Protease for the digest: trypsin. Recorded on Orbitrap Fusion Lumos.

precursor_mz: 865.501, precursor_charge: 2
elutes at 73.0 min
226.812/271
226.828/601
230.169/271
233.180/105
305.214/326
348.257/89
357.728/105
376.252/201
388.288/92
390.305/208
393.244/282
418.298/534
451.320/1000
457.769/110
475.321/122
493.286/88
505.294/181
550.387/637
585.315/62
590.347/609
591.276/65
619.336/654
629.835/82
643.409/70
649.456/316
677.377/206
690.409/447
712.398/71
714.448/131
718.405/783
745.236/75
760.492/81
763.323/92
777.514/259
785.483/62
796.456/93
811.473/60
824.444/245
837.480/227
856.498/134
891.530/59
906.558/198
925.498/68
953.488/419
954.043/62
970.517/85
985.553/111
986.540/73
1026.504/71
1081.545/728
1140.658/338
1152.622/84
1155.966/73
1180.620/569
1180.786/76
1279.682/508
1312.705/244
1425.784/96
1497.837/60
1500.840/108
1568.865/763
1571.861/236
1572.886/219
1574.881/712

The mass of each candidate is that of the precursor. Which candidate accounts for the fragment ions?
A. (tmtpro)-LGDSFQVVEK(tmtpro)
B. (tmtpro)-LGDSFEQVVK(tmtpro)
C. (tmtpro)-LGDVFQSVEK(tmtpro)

B
Number of matched b and y ions: 10 for A, 16 for B and 7 for C.

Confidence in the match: 99%
Peak annotations: {"451.32": "y1", "550.39": "y2", "649.46": "y3", "777.51": "y4", "906.56": "y5", "1140.66": "y7", "1312.71": "y9", "418.30": "b1", "475.32": "b2", "590.35": "b3", "677.38": "b4", "824.44": "b5", "953.49": "b6", "1081.55": "b7", "1180.62": "b8", "1279.68": "b9", "760.49": "y4-NH3", "619.34": "y8-H2O(2+)", "390.31": "a1", "796.46": "a5", "925.50": "a6", "1152.62": "a8", "856.50": "prec-H2O(2+)", "305.21": "intact tag"}